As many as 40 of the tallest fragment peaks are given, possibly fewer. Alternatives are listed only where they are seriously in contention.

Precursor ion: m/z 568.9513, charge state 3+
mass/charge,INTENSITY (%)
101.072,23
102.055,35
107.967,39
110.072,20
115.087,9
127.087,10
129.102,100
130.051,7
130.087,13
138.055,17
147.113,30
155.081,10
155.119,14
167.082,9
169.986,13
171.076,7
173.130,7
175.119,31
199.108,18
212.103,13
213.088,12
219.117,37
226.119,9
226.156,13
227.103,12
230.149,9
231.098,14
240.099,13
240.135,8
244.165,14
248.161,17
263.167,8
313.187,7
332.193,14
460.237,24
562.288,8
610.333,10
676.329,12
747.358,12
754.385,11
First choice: KTLQTEQEANTEGQK [fairly confident, 90%]
PTMs: none; Mass error: -0.3 ppm; Matched intensity: 37%; Protein match: A-kinase anchor protein 9 (AKAP9, Q99996); Protein positions: 3389-3403; Species: Homo sapiens; Precursor neutral mass: 1703.832 Da; Stretches of unproven order: K1-T2, L3-E8, T11-E12, G13-Q14
Peak identities:
ion	m/z
imm(Q)	101.072
imm(E)	102.055
y1-H2O	129.102
y1-NH3	130.087
y1	147.113
b2	230.149
y3	332.193
y5	562.288
y6	676.329
y7	747.358

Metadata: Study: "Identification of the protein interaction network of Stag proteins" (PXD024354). Sample source (organism): Homo sapiens. Recorded for this sample: strain: HCT116 RAD21-mAID-mClover OsTIR1; material: chromatin-bound protein immunoprecipitate. Cleavage enzyme: trypsin. Instrument = Q Exactive. Fragment m/z values are singly charged equivalents where a charge could be assigned, and as recorded otherwise.